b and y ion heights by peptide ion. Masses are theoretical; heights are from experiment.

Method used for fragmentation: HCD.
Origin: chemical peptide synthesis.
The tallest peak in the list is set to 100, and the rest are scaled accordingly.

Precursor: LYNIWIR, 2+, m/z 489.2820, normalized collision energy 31
175.119 : 25 y1
277.155 : 19 b2
288.203 : 10 y2
294.187 : 2 y4++
351.208 : 1 y5++
391.198 : 14 b3
432.740 : 1 y6++
474.282 : 23 y3
587.366 : 21 y4
690.361 : 2 b5
701.409 : 100 y5
803.445 : 1 b6
864.473 : 28 y6

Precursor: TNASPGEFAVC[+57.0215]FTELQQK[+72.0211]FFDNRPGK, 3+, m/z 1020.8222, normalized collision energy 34
147.113 : 28 y1
216.098 : 100 b2
287.135 : 48 b3
571.331 : 52 y5
686.358 : 16 y6
833.426 : 33 y7
980.495 : 45 y8
1180.611 : 17 y9
1308.670 : 18 y10
1436.728 : 18 y11
1549.812 : 22 y12
1779.902 : 11 y14
1926.971 : 13 y15

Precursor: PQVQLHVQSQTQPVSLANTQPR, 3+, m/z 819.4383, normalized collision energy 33
175.119 : 37 y1
226.119 : 15 b2
272.172 : 8 y2
325.187 : 8 b3
352.198 : 5 b6++
400.225 : 5 y7++
453.246 : 4 b4
465.761 : 9 b8++
541.801 : 7 y10++
566.330 : 4 b5
615.321 : 21 y5
623.831 : 6 b11++
686.358 : 19 y6
687.860 : 6 b12++
703.389 : 11 b6
799.442 : 7 y7
802.457 : 10 b7
886.474 : 57 y8
930.516 : 10 b8
985.543 : 10 y9
1082.595 : 100 y10
1145.606 : 5 b10
1210.654 : 6 y11
1374.712 : 5 b12

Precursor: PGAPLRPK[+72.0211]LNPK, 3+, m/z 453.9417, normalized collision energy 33
147.113 : 39 y1
155.081 : 53 b2
226.119 : 34 b3
244.166 : 88 y2
323.171 : 4 b4
358.208 : 9 y3
384.734 : 2 y6++
436.255 : 2 b5
445.266 : 11 b8++
471.293 : 3 y4
501.808 : 5 b9++
558.830 : 6 b10++
567.853 : 53 y9++
592.357 : 2 b6
603.372 : 15 y10++
631.883 : 100 y11++
768.461 : 12 y6
889.525 : 2 b8
1002.609 : 3 b9
1037.647 : 3 y8
1116.652 : 3 b10
1134.699 : 7 y9

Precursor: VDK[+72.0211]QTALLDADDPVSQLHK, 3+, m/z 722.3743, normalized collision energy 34
147.113 : 18 y1
215.103 : 4 b2
284.172 : 25 y2
358.185 : 3 b6++
397.256 : 11 y3
404.737 : 30 y7++
414.727 : 3 b7++
415.219 : 31 b3
462.251 : 8 y8++
525.314 : 11 y4
543.277 : 7 b4
555.283 : 4 y10++
612.346 : 44 y5
612.796 : 5 y11++
644.325 : 6 b5
669.338 : 6 y12++
711.415 : 14 y6
715.362 : 26 b6
777.388 : 2 b14++
808.468 : 100 y7
811.923 : 3 y15++
828.446 : 15 b7
923.495 : 27 y8
941.530 : 2 b8
1038.521 : 29 y9
1109.559 : 23 y10
1224.585 : 40 y11
1337.670 : 18 y12
1450.754 : 6 y13